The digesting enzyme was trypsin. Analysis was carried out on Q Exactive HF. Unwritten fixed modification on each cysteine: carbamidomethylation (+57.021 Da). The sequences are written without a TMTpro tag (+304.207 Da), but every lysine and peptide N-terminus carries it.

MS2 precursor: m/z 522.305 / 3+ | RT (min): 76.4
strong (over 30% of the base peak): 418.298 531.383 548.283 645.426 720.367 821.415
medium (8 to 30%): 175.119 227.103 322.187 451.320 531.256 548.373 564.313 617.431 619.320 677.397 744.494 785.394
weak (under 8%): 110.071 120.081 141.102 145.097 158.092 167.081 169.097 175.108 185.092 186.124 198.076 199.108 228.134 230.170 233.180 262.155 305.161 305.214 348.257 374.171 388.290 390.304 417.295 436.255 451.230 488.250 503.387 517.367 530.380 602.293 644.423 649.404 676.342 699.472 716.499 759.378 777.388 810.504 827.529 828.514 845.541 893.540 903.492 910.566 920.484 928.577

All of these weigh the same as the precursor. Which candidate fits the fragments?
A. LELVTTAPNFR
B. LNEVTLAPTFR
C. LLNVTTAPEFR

C: LLNVTTAPEFR. The counts of b and y ions that match are 3 for A, 3 for B and 13 for C.

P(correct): 99%
Labelled peaks:
120.08	immonium F
141.10	internal-AP-CO
158.09	y1-NH3
169.10	internal-AP
175.12	y1
199.11	internal-PE-CO
227.10	internal-PE
228.13	internal-LN
305.16	y2-NH3
305.21	cleaved tag
322.19	y2
374.17	internal-PEF
390.30	a1
418.30	b1
451.23	y3
503.39	a2
531.26	y4-NH3
531.38	b2
548.28	y4
602.29	y5-NH3
617.43	a3
619.32	y5
645.43	b3
716.50	a4
720.37	y6
744.49	b4
821.42	y7
827.53	b5-H2O
828.51	b5-NH3
845.54	b5
920.48	y8
928.58	b6-H2O